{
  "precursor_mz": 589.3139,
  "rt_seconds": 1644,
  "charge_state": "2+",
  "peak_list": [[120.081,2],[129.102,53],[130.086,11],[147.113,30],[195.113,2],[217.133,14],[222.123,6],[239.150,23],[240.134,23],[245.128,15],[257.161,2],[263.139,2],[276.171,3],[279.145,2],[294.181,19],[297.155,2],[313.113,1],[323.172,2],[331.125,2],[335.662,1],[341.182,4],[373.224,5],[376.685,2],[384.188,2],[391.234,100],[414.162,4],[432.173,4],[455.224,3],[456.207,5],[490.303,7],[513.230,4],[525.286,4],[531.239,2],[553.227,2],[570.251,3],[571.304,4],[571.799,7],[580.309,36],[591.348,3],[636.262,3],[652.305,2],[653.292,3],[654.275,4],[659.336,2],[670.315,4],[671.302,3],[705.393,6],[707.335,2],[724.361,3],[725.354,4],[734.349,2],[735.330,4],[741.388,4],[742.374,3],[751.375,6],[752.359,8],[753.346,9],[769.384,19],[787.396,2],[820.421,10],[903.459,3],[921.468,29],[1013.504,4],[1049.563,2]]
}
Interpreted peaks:
147.11	y1 +K
294.18	y2 +F
391.23	y3 +P
490.30	y4 +V
591.35	y5 +T
705.39	y6 +N
820.42	y7 +D
921.47	y8 +T
1049.56	y9 +K
525.29	y9++
257.16	b2 +QK
787.40	b7
129.10	y1-H2O
130.09	y1-NH3
276.17	y2-H2O
373.22	y3-H2O
903.46	y8-H2O
239.15	b2-H2O
240.13	b2-NH3
341.18	b3-NH3
455.22	b4-H2O
456.21	b4-NH3
570.25	b5-NH3
670.32	b6-H2O
671.30	b6-NH3
335.66	b6-H2O++
769.38	b7-H2O
1013.50	b9-H2O
580.31	prec-H2O++
217.13	int(PF-CO)
245.13	int(PF)
313.11	int(TDN-H2O)
331.13	int(TDN)
432.17	int(TDNT)
120.08	imm(F)
Top hit: QKTDNTVPFK
P(correct): 99%
Alternative assignments: n/a
Formula: C52H84N14O17 | Monoisotopic mass: 1176.6139 Da | Intensity explained: 82% | Cleavages seen: 9 of 9 | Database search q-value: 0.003 | Measured neutral mass: 1176.613 Da | Cleavage: one end was not made by the enzyme | Order taken from the database: none

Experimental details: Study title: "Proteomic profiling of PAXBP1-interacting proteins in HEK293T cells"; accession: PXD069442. The sample was sourced from Homo sapiens. Experimental condition: strain: HEK293T; material: cells; extract: in-gel tryptic digest of gel slices. The sample was digested using trypsin. Recorded with HCD fragmentation (instrument: Orbitrap Fusion).